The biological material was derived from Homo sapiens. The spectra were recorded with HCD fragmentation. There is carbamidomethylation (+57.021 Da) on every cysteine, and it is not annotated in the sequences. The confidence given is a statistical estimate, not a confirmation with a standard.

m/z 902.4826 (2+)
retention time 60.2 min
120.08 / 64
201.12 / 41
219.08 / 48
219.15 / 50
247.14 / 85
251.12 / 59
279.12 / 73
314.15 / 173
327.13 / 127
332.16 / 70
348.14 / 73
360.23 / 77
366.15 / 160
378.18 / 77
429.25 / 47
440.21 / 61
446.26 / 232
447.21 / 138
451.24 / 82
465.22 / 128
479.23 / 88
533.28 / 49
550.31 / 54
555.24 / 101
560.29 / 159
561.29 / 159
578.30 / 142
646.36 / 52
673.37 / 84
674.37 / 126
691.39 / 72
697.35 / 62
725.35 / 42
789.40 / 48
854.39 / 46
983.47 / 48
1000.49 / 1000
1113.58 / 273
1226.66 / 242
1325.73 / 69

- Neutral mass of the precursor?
  Mass (neutral) 1802.951 Da, computed as (m/z − 1.00728) × 2.

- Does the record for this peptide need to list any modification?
  No, nothing to report.

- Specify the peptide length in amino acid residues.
  Residues: 16.

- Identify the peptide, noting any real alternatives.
  * LSMFVLLPNDIDGLEK	99%

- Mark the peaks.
  1000.49 y9+, 1113.58 y10+, 1226.66 y11+, 446.26 y4+, 314.15 b3-H2O+, 366.15 internal SMF, 560.29 b5-H2O+, 561.29 y5+, 578.30 b5+, 465.22 internal SMFV, 327.13 internal PND, 674.37 y6+, 555.24 internal PNDID, 479.23 b4+, 247.14 internal FV, 673.37 b6-H2O+, 451.24 a4+, 360.23 internal FVL, 378.18 internal MFV, 279.12 internal MF, 348.14 internal SMF-H2O, 691.39 b6+, 332.16 b3+, 1325.73 y12+, 120.08 immonium F, 440.21 internal LPND, 251.12 internal MF-CO, 550.31 a5+, 219.15 internal FV-CO, 219.08 internal SM, 789.40 y7+, 983.47 y9-NH3+, 201.12 b2+

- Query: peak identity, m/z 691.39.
  What appears at m/z 691.39 is b6+, namely the first 6 residues (LSMFVL), charge 1+.

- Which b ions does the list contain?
  b2, b3, b4, b5 and b6.

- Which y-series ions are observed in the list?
  y4, y5, y6, y7, y9, y10, y11 and y12.